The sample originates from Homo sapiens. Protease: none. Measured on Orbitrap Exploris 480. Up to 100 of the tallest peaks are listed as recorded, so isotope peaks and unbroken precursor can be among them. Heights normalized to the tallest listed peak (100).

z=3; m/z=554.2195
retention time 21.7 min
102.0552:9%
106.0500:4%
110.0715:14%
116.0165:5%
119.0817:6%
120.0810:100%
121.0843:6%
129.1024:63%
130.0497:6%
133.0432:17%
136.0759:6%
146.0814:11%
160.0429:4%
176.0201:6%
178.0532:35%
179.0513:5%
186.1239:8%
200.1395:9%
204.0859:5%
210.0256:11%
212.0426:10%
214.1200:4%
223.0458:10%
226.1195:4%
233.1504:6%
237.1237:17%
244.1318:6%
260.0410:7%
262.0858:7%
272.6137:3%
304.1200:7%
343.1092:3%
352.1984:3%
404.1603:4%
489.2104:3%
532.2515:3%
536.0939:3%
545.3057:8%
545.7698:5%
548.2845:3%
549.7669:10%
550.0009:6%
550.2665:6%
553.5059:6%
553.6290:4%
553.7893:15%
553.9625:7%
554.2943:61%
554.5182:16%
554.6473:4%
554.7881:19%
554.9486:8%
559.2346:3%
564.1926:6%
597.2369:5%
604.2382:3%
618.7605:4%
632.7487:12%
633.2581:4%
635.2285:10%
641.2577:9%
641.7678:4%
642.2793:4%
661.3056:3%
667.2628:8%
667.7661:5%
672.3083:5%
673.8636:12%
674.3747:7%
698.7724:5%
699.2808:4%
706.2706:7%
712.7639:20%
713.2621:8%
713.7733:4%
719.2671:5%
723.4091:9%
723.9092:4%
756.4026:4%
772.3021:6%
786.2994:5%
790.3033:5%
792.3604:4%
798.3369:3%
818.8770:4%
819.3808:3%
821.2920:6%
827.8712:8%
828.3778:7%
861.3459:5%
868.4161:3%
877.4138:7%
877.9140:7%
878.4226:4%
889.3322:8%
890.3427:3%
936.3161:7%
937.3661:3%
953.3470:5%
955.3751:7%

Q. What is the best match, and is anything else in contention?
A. DKC[+57.0215]C[+57.0215]AADDKEAC[+57.0215]FA (very high)

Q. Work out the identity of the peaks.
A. immonium E (102.0552) | immonium F (120.0810) | immonium F iso1 (121.0843) | immonium C(cam) (133.0432) | b2-18 (226.1195) | y2 (237.1237) | b2 (244.1318) | b3 (404.1603) | internal KEAC[+57.0215] (489.2104) | b4 (564.1926) | y5 (597.2369) | b11(2+) (632.7487) | b5 (635.2285) | b6 (706.2706) | b12(2+) (712.7639) | b12(2+) iso1 (713.2621) | b13(2+) (786.2994) | b7 (821.2920) | b8 (936.3161) | y8-18 (937.3661) | y8 (955.3751)

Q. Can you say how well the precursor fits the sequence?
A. The expected m/z is 554.2182, making the error +2.4 ppm.